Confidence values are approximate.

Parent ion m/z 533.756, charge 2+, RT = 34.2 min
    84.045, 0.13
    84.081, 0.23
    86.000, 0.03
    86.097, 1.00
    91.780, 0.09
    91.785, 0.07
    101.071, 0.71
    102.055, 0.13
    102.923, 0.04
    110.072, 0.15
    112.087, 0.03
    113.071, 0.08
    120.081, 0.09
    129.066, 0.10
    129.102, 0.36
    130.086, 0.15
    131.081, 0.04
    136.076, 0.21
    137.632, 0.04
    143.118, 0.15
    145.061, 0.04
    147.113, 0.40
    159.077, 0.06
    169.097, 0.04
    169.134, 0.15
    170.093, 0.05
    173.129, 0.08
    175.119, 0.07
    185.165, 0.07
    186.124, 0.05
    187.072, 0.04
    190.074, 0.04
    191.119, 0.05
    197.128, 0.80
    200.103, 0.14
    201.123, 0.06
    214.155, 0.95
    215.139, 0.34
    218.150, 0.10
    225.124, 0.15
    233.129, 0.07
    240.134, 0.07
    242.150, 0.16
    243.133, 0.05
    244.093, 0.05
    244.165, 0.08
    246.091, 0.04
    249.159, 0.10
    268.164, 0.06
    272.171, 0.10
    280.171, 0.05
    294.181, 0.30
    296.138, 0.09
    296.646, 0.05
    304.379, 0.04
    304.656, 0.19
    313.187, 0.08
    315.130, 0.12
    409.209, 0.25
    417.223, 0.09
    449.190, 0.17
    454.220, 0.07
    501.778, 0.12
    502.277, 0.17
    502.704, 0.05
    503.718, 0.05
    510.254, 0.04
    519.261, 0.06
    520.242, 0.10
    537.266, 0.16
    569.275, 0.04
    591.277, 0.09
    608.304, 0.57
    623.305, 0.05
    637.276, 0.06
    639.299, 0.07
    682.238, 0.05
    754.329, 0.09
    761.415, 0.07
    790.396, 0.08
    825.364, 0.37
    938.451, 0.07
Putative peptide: (cam)-ALADEYEAK [fairly confident]
Share of listed intensity explained: 45%
Backbone bonds with an ion: 7 of 8
Fragment matches: immonium E-H2O = 84.045, immonium K-NH3 = 84.081, immonium L/I = 86.097, a1 = 101.071, immonium E = 102.055, b1 = 129.066, y1-H2O = 129.102, y1-NH3 = 130.086, immonium Y = 136.076, y1 = 147.113, y2-NH3 = 201.123, a2 = 214.155, y2 = 218.150, b2 = 242.150, b3 = 313.187, y4 = 510.254, y5 = 639.299, y6 = 754.329, y7 = 825.364, y8 = 938.451

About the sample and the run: The sample was obtained from Mus musculus. Sample details: material: retina; genotype: wild type; health: healthy; time: postnatal day 38; setting: dark rearing to postnatal day 28, then cyclic light rearing for 9 days; sex: male. The protease used was trypsin. Acquired on Q Exactive with HCD.